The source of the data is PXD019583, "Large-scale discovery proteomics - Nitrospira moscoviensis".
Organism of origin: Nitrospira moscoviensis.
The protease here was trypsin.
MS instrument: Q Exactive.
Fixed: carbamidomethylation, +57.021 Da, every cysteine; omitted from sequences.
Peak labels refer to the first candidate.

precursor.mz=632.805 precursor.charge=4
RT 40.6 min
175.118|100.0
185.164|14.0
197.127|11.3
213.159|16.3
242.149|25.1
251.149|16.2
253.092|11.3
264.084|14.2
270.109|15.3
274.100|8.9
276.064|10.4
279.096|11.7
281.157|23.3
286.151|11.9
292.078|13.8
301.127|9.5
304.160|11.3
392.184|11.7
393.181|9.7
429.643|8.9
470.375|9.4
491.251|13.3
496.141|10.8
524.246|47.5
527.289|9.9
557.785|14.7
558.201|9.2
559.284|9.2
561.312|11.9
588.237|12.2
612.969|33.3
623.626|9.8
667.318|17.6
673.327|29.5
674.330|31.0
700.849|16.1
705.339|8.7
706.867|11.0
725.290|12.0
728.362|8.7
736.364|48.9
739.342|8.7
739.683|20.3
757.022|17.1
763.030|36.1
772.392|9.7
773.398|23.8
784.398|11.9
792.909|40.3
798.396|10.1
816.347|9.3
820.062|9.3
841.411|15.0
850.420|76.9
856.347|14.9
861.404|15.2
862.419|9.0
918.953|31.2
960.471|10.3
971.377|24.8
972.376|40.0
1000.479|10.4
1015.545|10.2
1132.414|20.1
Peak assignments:
  175.118 y1
  242.149 b3
  253.092 HD internal
  281.157 y4++
  301.127 YH internal
  491.251 y13+++
  557.785 y9++
  561.312 y4
  612.969 y16+++
  667.318 y17+++
  700.849 y12++
  736.364 y13++
  739.342 y19+++
  763.030 y20+++
  784.398 y14-NH3++
  792.909 y14++
  841.411 y15-H2O++
  850.420 y15++
  861.404 y7-NH3
  918.953 y16++
  960.471 y8-NH3
  1000.479 y17++
Ranking:
#1 AGIASEYHDIAGTQHVTTDETRR, confident, 99%
Modified residues: none
Formula: C105H166N34O39
Theoretical neutral mass: 2527.2051 Da
Matched intensity: 48%
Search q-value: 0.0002
Protein match: 4-alpha-glucanotransferase (malQ, A0A0K2G9G5)
Residues: 17-39
Organism: Nitrospira moscoviensis
Precursor neutral mass: 2527.191 Da
Residues whose order the peaks leave open: A1-I3, S5-E6, G12-Q14, H15-D19, E20-R22